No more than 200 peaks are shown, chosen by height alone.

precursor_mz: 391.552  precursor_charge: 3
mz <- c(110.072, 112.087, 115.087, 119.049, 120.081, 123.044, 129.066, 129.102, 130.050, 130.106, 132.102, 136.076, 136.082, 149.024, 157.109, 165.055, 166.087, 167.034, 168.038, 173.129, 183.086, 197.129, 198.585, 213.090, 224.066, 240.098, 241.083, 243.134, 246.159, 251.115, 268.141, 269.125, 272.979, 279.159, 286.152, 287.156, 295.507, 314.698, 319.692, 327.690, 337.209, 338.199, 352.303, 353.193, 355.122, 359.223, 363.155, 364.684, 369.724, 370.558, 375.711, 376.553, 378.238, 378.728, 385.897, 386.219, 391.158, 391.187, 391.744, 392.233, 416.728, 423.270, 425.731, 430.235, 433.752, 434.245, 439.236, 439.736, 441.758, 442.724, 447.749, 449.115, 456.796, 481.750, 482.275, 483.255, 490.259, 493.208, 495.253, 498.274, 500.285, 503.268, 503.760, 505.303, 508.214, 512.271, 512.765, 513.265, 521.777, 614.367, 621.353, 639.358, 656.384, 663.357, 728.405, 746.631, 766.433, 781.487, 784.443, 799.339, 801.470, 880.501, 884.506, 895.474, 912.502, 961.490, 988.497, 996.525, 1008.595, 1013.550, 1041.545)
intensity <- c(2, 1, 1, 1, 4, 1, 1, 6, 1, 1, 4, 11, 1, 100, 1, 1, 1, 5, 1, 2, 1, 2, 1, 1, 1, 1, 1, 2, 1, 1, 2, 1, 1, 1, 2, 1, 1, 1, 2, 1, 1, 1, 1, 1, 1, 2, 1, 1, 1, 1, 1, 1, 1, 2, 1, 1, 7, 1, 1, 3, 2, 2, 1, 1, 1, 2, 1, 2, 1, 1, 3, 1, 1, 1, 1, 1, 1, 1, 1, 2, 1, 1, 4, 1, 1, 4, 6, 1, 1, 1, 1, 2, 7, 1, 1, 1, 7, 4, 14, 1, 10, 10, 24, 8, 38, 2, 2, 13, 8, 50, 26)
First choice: ERLTRQQEL
How sure: 0.99
Other possibilities: none found
Chemical formula: C48H85N17O17 | Calculated monoisotopic mass: 1171.6309 Da | Matched intensity: 44% | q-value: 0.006 | Order not fixed by the main ion series: E1-R2, L3-T4
Peak annotations:
132.102,y1
286.152,b2
500.285,b4
656.384,b5
784.443,b6
912.502,b7
1041.545,b8
243.134,y2-H2O
268.141,b2-H2O
269.125,b2-NH3
482.275,b4-H2O
483.255,b4-NH3
639.358,b5-NH3
319.692,b5-H2O++
766.433,b6-H2O
895.474,b7-NH3
447.749,b7-H2O++
512.271,b8-H2O++
512.765,b8-NH3++
884.506,a7
1013.550,a8
112.087,immonium R-NH3
287.156,b2 isotope
513.265,b8-NH3++ isotope

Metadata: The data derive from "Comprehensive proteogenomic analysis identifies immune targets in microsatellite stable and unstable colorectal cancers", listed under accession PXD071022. Taxon: Homo sapiens. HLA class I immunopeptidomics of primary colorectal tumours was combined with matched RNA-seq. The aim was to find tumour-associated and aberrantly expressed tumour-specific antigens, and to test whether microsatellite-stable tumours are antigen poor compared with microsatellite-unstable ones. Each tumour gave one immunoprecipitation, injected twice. Sample conditions: material: primary tumor tissue (colon); clinical group: colorectal adenocarcinoma; extract: HLA class I peptides (W6/32 immunoprecipitation). Sample preparation did not include digestion with a protease. The instrument was Orbitrap Ascend.